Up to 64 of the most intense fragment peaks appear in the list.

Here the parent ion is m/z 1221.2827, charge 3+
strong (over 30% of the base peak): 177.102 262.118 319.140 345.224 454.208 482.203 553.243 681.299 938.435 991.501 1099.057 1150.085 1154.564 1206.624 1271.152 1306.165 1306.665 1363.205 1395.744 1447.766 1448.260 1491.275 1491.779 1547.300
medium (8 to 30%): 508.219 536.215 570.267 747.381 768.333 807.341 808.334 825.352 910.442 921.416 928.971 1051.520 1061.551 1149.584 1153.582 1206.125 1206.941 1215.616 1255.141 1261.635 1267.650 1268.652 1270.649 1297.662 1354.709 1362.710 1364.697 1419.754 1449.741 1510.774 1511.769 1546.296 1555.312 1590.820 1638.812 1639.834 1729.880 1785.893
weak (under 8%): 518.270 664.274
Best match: [Carbamidomethyl]-FGGYAQSGLLAEITPDKAFQDKLYPFTWDAVR
Confidence: medium, 70%
Alternative assignments: something else (very low, 30%)
Precursor neutral mass: 3660.826 Da
Annotation:
345.224  y3
747.381  y6
991.501  y8
1154.564  y9
1267.650  y10
1395.744  y11
1510.774  y12
1638.812  y13
1785.893  y14
928.971  y15 2+
1099.057  y18 2+
1149.584  y19 2+
1206.125  y20 2+
1270.649  y21 2+
1306.165  y22 2+
1362.710  y23 2+
1447.766  y25 2+
1491.275  y26 2+
1555.312  y27 2+
1590.820  y28 2+
262.118  b2
319.140  b3
482.203  b4
553.243  b5
681.299  b6
768.333  b7
825.352  b8
938.435  b9
1051.520  b10
1364.697  b13
1261.635  y21-H2O 2+
1297.662  y22-NH3 2+
1546.296  y27-H2O 2+
664.274  b6-NH3
807.341  b8-H2O
808.334  b8-NH3
921.416  b9-NH3
1449.741  b26-NH3 2+
177.102  a1
454.208  a4
910.442  a9
1215.616  precursor-NH3 3+
1150.085  y19 2+ 13C
1206.624  y20 2+ 13C
1268.652  y10 13C
1271.152  y21 2+ 13C
1306.665  y22 2+ 13C
1363.205  y23 2+ 13C
1448.260  y25 2+ 13C
1491.779  y26 2+ 13C
1511.769  y12 13C

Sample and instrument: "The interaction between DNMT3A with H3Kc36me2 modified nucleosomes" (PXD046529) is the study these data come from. Derived from Homo sapiens. Cross-linking mass spectrometry of recombinant DNMT3A1 (residues 1-427) bound to H3Kc36me2-modified nucleosomes, to map the interfaces between the methyltransferase and the nucleosome. All runs come from one cross-linked complex and are repeat injections or replicates, with no condition groups. DNMT3A1(1-427):H3Kc36me2 nucleosome complex cross-linked with EDC/sulfo-NHS, high-MW SDS-PAGE bands excised, trypsin digested, StageTip desalted; EASY-Spray 50 cm C18 nanoLC, Orbitrap Fusion Lumos, DDA, HCD, high/high acquisition. Sample conditions: material: recombinant DNMT3A1 (1-427) in complex with H3Kc36me2 nucleosomes; treatment: EDC/sulfo-NHS cross-linking; extract: gel bands above DNMT3A1 1-427, tryptic digest. The protease here was trypsin. Instrument | Orbitrap Fusion Lumos.